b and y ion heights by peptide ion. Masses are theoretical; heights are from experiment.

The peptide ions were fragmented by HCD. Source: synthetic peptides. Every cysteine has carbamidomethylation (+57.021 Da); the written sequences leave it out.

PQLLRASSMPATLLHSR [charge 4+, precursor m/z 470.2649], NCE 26
175.119 69 y1
200.109 276 y3^2
226.119 276 b2
256.651 207 y4^2
262.151 207 y2
313.193 138 y5^2
339.203 69 b3
363.716 138 y6^2
399.210 999 y3
427.248 172 b8^2
447.761 379 y8^2
492.768 344 b9^2
512.294 861 y4
513.952 103 y14^3
541.295 103 b10^2
551.647 448 y15^3
576.813 379 b11^2
594.333 344 y16^3
625.378 344 y5
627.337 344 b12^2
683.879 69 b13^2
726.426 310 y6
797.463 103 y7
853.489 69 b8
894.516 172 y8
984.530 207 b9

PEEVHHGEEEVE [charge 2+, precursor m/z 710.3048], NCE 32
148.060 150 y1
227.103 140 b2
247.129 140 y2
356.145 110 b3
393.680 10 b7^2
455.214 60 b4
458.201 100 b8^2
505.214 10 y4
522.723 270 b9^2
587.244 999 b10^2
592.273 100 b5
636.778 180 b11^2
729.331 100 b6
786.353 20 b7
828.337 60 y7
915.396 60 b8
965.396 40 y8
1044.438 80 b9
1064.464 20 y9
1173.481 240 b10
1193.507 50 y10
1272.549 30 b11
1322.550 30 y11

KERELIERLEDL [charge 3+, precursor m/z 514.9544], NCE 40
132.102 862 y1
247.129 389 y2
258.145 63 b2
272.148 84 b4^2
328.690 116 b5^2
385.232 63 b6^2
414.246 95 b3
449.753 53 b7^2
527.804 273 b8^2
543.289 221 b4
584.346 84 b9^2
645.357 242 y5
648.867 400 b10^2
656.373 273 b5
706.381 936 b11^2
707.880 999 y11^2
769.457 53 b6
774.399 925 y6
887.483 389 y7
898.499 116 b7
1000.567 95 y8
1129.610 53 y9

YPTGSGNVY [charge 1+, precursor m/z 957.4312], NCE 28
261.123 170 b2
281.150 20 y2
362.171 90 b3
419.193 90 b4
506.225 170 b5
563.246 120 b6
596.267 230 y6
677.289 490 b7
697.315 60 y7
776.357 999 b8
794.368 539 y8

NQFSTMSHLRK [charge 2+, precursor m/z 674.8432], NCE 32
147.113 40 y1
243.109 899 b2
303.214 120 y2
390.177 270 b3
416.298 90 y3
436.742 30 y7^2
480.258 60 y8^2
553.357 130 y4
553.792 220 y9^2
578.257 30 b5
601.790 60 b10^2
617.822 70 y10^2
640.389 340 y5
771.429 230 y6
872.477 370 y7
959.509 919 y8
1106.578 999 y9

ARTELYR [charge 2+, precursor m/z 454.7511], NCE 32
175.119 679 y1
228.146 140 b2
338.182 120 y2
419.233 100 y6^2
451.266 380 y3
458.236 529 b4
571.320 669 b5
580.309 240 y4
681.357 999 y5
734.383 390 b6

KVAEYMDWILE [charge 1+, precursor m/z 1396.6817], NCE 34
228.171 30 b2
261.145 40 y2
299.208 110 b3
428.250 230 b4
591.314 310 b5
722.354 410 b6
837.381 999 b7
969.439 40 y7
1023.460 849 b8
1136.544 719 b9
1249.629 220 b10

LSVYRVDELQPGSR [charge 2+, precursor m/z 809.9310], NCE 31
175.119 285 y1
201.123 110 b2
262.151 33 y2
300.192 55 b3
319.172 33 y3
416.225 593 y4
417.229 77 b7^2
544.284 121 y5
578.807 55 y10^2
602.322 77 b10^2
619.356 132 b5
657.368 417 y6
660.339 66 y11^2
709.873 55 y12^2
718.425 33 b6
753.389 33 y13^2
786.410 999 y7
833.452 878 b7
901.437 296 y8
962.494 340 b8
1000.506 318 y9
1075.578 154 b9
1203.637 637 b10
1357.711 33 b12
1444.743 66 b13

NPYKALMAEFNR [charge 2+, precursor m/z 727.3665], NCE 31
175.119 100 y1
212.103 110 b2
289.162 20 y2
375.166 290 b3
436.230 100 y3
503.261 60 b4
540.287 130 y9^2
565.273 80 y4
574.298 130 b5
621.819 120 y10^2
636.310 250 y5
670.345 240 y11^2
687.382 70 b6
767.350 410 y6
818.423 30 b7
880.435 470 y7
889.460 20 b8
951.472 999 y8
1079.567 440 y9
1242.630 160 y10

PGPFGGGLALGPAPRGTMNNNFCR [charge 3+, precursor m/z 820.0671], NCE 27
155.081 153 b2
175.119 71 y1
252.134 61 b3
399.203 71 b4
456.224 71 b5
683.351 61 b8
683.809 41 y11^2
754.388 41 b9
767.854 122 y13^2
796.364 316 y14^2
852.906 204 y15^2
867.472 61 b10
888.425 275 y16^2
931.970 51 b20^2
944.967 102 y17^2
973.478 224 y18^2
1001.989 387 y19^2
1030.499 999 y20^2
1104.033 357 y21^2
1152.560 153 y22^2
1181.071 265 y23^2

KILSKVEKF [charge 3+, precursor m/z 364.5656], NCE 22
166.086 310 y1
242.186 40 b2
261.650 270 y4^2
294.181 120 y2
325.697 60 y5^2
335.237 50 b6^2
369.213 120 y6^2
399.758 40 b7^2
423.224 270 y3
425.755 819 y7^2
442.302 70 b4
463.805 140 b8^2
482.297 999 y8^2
522.292 300 y4
570.397 120 b5
650.387 40 y5
737.419 280 y6
798.508 30 b7
850.503 80 y7